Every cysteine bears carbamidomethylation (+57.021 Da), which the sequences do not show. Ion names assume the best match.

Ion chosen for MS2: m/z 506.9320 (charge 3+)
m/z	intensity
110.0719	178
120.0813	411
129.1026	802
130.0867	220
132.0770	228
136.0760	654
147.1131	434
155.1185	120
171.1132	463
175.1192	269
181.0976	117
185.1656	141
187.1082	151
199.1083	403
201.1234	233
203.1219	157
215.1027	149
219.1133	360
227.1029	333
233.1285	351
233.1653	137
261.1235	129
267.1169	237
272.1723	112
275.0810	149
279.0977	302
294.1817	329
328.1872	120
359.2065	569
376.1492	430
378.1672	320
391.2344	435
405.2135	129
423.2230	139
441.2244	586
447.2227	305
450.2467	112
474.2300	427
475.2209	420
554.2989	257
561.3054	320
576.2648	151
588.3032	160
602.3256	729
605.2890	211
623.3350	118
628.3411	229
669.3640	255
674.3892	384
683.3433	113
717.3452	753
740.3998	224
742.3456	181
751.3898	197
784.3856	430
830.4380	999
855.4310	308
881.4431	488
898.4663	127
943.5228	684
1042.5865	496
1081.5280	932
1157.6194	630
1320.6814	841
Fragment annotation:
ion	m/z
imm. Y	136.0760
a2	171.1132
y1	175.1192
b2-H2O	181.0976
b2	199.1083
y2	272.1723
internal DVI	328.1872
y3	359.2065
internal PYD	376.1492
internal YDV	378.1672
y4	474.2300
internal PYDV	475.2209
b5	576.2648
internal PYDVI	588.3032
y5	602.3256
y7	830.4380
y8	943.5228
y9	1042.5865
y10	1157.6194
y11	1320.6814
Interpretation: TPYDVIIDKDSPR
Confidence: near certain, 99%
Alternative assignments: -
Modified residues: none
Calculated monoisotopic mass: 1517.7726 Da
Precursor error: +1.1 ppm
Intensity explained: 41%
Backbone bonds with an ion: 10 of 12
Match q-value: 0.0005
From protein: Phosphotransferase (SMACR_05818, A0A8S8ZJH6)
Location: 311-323
Residues the ladder does not order: T1-P2, I7-D8

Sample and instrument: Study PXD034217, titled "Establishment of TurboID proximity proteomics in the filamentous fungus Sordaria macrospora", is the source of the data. The sample comes from Sordaria macrospora. Recorded for this sample: material: mycelium; medium: Sordaria Westergaard's medium with 50 nM biotin and 40 mg/L arginine; time: 4 days growth; treatment: biotin boost 10 µM, 30 min; extract: biotin affinity purification (Strep-Tactin). Digested with trypsin. The instrument used was Q Exactive HF. Fragments with a clear isotope pattern were recalculated as singly charged ions.